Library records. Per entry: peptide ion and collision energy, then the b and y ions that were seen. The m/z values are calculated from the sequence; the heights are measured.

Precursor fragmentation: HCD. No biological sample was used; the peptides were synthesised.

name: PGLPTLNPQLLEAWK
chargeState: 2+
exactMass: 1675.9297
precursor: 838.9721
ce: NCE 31
peaks:
  147.113: 19  # y1
  155.081: 79  # b2
  268.166: 52  # b3
  333.192: 21  # y2
  365.218: 6  # b4
  404.229: 14  # y3
  466.266: 4  # b5
  492.779: 7  # y8²⁺
  533.272: 16  # y4
  579.350: 16  # b6
  646.356: 14  # y5
  693.393: 16  # b7
  705.393: 49  # y12²⁺
  759.440: 9  # y6
  761.935: 8  # y13²⁺
  918.504: 6  # b9
  984.551: 100  # y8
  1031.588: 5  # b10
  1098.594: 37  # y9
  1211.678: 17  # y10
  1312.726: 12  # y11
  1344.752: 7  # b13
  1409.779: 64  # y12
  1579.884: 4  # y14

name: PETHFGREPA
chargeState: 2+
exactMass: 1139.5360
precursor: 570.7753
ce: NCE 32
peaks:
  187.108: 31  # y2
  227.103: 46  # b2
  328.150: 24  # b3
  407.204: 52  # y7²⁺
  413.204: 6  # b7²⁺
  457.728: 81  # y8²⁺
  465.209: 12  # b4
  472.251: 5  # y4
  477.725: 20  # b8²⁺
  522.249: 18  # y9²⁺
  526.251: 12  # b9²⁺
  529.273: 63  # y5
  612.278: 10  # b5
  676.341: 100  # y6
  813.400: 47  # y7
  825.400: 4  # b7
  914.448: 58  # y8
  954.443: 14  # b8
  1043.490: 16  # y9

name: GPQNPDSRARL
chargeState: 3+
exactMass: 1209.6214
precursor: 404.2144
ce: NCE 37
peaks:
  132.102: 5  # y1
  155.081: 22  # b2
  283.140: 5  # b3
  288.203: 3  # y2
  301.690: 100  # y5²⁺
  359.204: 3  # y6²⁺
  359.240: 12  # y3
  407.730: 28  # y7²⁺
  464.752: 21  # y8²⁺
  528.781: 28  # y9²⁺
  602.373: 6  # y5
  814.453: 3  # y7